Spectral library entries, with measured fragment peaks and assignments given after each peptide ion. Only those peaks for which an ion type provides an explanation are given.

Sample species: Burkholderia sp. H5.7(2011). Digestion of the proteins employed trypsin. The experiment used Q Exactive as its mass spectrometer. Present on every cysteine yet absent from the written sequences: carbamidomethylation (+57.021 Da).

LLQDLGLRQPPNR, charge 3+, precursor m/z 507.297
158.092   3 y1-NH3
175.119   15 y1
199.180   35 a2
227.175   4 b2
469.268   12 y8(2+)
483.267   8 y4
525.812   45 y9(2+)
583.324   30 y10(2+)
638.347   10 y11-H2O(2+)
638.842   23 y11-NH3(2+)
647.354   100 y11(2+)
703.897   45 y12(2+)
Match probability: 0.99

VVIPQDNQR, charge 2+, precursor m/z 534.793
84.045   2 imm(Q-NH3)
86.097   52 imm(L/I)
101.072   3 imm(Q)
112.088   1 imm(R-NH3)
171.149   42 a2
175.119   10 y1
198.125   1 internal-PQ-CO
199.144   73 b2
226.118   5 internal-PQ
312.230   2 b3
339.202   4 internal-IPQ
370.671   10 y6-NH3(2+)
379.183   60 y6(2+)
417.221   11 y3
435.723   4 y7(2+)
532.248   11 y4
660.307   13 y5
740.336   4 y6-NH3
757.360   100 y6
870.445   15 y7
Match probability: 0.99

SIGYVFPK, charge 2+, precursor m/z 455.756
70.066   14 imm(P)
72.081   14 imm(V)
84.081   9 imm(K-NH3)
86.097   41 imm(L/I)
120.081   8 imm(F)
129.102   10 y1-H2O
130.086   2 y1-NH3
136.076   6 imm(Y)
143.118   3 internal-IG-CO
147.113   5 y1
171.113   2 internal-IG
173.128   100 a2
193.097   3 internal-GY-CO
201.123   12 b2
221.092   7 internal-GY
226.155   6 y2-H2O
244.165   38 y2
258.145   1 b3
320.160   19 internal-GYV
373.223   1 y3-H2O
391.234   12 y3
490.303   3 y4
653.359   2 y5
710.386   30 y6
Match probability: 0.99

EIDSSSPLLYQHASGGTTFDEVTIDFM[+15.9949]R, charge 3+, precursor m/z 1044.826
215.139   100 a2
225.124   28 b2-H2O
243.135   20 b2
340.151   42 b3-H2O
358.161   10 b3
405.224   13 y3-CH4SO
427.184   33 b4-H2O
445.194   9 b4
469.225   25 y3
514.212   8 b5-H2O
520.251   10 y4-CH4SO
584.249   36 y4
601.245   13 b6-H2O
633.333   8 y5-CH4SO
697.339   20 y5
734.386   28 y6-CH4SO
752.407   7 internal-PLLYQH
798.383   55 y6
897.452   22 y7
918.432   4 y17-CH4SO(2+)
950.432   14 y17(2+)
1026.502   19 y8
1095.990   12 y19(2+)
1096.497   17 y19(2+) M+1
1141.518   25 y9
1152.522   13 y20(2+)
1249.090   9 y22-NH3(2+)
1257.609   37 y22(2+)
1288.609   13 y10
1301.116   12 y23(2+)
1344.616   7 y24(2+)
1388.146   7 y25(2+)
1490.677   4 y12
1604.715   8 y14
1627.748   12 y15-CH4SO
1691.736   12 y15
1762.780   8 y16
1899.826   9 y17
Match probability: 0.99

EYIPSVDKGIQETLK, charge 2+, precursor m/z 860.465
129.103   5 y1-H2O
130.086   3 y1-NH3
136.076   2 imm(Y)
147.113   8 y1
157.097   1 internal-PS-CO
167.081   2 internal-PS-H2O
185.092   4 internal-PS
244.129   1 internal-DK
260.198   4 y2
265.118   31 a2
266.150   3 internal-PSV-H2O
275.103   11 b2-H2O
284.160   2 internal-PSV
293.113   65 b2
361.244   6 y3
388.187   3 b3-H2O
399.187   8 internal-PSVD
406.198   5 b3
490.289   3 y4
527.284   4 internal-PSVDK
565.825   3 y10(2+)
600.339   2 y5-H2O
609.341   6 y11(2+)
618.349   5 y5
648.863   7 y12-H2O(2+)
657.868   100 y12(2+)
671.339   1 b6-H2O
705.406   2 y13-H2O(2+)
714.409   13 y13(2+)
731.435   2 y6
788.453   15 y7
795.943   1 y14(2+)
851.459   9 p-H2O(2+)
916.548   12 y8
1031.576   13 y9
1130.648   6 y10
1217.680   8 y11
1296.720   5 y12-H2O
1297.707   3 y12-NH3
1314.729   71 y12
1427.808   2 y13
Match probability: 0.99